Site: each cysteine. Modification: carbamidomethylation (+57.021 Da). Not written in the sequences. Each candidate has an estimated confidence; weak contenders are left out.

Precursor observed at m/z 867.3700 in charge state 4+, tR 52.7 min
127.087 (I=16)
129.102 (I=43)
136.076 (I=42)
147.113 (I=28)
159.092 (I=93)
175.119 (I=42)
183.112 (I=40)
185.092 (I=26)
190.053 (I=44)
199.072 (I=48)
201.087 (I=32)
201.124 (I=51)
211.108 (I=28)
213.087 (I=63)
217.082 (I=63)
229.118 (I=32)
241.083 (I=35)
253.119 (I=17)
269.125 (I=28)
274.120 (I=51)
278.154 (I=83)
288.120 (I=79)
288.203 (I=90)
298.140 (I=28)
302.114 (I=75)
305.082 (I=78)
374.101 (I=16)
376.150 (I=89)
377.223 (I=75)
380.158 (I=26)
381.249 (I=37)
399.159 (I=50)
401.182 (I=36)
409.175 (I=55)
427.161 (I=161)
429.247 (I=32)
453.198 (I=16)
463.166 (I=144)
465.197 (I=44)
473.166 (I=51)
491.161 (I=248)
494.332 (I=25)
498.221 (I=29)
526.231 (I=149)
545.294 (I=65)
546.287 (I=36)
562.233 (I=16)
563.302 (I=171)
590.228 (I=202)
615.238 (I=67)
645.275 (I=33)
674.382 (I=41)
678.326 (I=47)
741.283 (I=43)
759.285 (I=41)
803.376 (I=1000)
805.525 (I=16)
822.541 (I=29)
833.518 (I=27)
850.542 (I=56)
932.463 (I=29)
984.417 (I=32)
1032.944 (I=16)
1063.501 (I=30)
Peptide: EVSEAEPGGGSSGDSGPPEESGQEM[Oxidation]MEEKEEIR, probability 0.75 / EVSEAEPGGGSSGDSGPPEESGQEMM[Oxidation]EEKEEIR, probability 0.15
Localization is not certain.
From protein: Eukaryotic peptide chain release factor GTP-binding subunit ERF3B (GSPT2, Q8IYD1) | Protein positions: 155-187 | Precursor neutral mass: 3465.451 Da
Ion assignments under the best match:
175.119	y1
201.124	a2
211.108	b2-18
229.118	b2
288.203	y2
298.140	b3-18
498.221	b5-18
546.287	y4
645.275	b6
674.382	y5
932.463	y7
984.417	y28^3
1063.501	y8

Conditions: The sample is from Homo sapiens. Digestion enzyme: trypsin. Method used for fragmentation: HCD.